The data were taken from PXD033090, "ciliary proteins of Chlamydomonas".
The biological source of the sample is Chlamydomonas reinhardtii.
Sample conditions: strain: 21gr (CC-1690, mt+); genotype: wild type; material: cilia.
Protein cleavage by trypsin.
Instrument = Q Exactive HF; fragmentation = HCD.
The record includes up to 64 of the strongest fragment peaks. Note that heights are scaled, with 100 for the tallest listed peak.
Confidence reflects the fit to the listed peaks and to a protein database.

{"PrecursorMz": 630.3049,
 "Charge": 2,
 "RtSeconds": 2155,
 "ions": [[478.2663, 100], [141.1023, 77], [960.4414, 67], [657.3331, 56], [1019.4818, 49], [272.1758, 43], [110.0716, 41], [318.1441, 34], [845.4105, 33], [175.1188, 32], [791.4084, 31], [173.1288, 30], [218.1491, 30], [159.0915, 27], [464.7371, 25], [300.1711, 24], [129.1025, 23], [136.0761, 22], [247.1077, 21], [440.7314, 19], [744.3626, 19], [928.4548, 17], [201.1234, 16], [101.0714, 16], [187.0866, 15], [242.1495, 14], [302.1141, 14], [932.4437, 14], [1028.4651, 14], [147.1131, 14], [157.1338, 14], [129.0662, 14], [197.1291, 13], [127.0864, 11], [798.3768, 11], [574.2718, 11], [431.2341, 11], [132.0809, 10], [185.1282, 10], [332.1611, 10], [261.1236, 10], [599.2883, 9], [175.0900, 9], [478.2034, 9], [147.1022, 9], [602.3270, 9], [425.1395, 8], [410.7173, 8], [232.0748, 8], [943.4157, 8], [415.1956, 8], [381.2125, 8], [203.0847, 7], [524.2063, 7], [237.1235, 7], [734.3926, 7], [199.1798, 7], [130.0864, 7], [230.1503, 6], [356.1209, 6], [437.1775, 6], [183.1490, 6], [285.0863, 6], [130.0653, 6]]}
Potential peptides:
- LWDTSPEANAR - very high, 99%
Modifications: none
Elemental formula: C54H82N16O19
Bond coverage: 6 of 10
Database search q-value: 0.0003
Protein: Nephrocystin 3-like N-terminal domain-containing protein (CHLRE_04g222000v5, A0A2K3DUD7)
Species: Chlamydomonas reinhardtii
Identified fragments: 159.0915 immonium W; 175.1188 y1; 272.1758 a2; 300.1711 b2; 415.1956 b3; 431.2341 y4; 657.3331 y6; 744.3626 y7; 845.4105 y8; 943.4157 y9-NH3; 960.4414 y9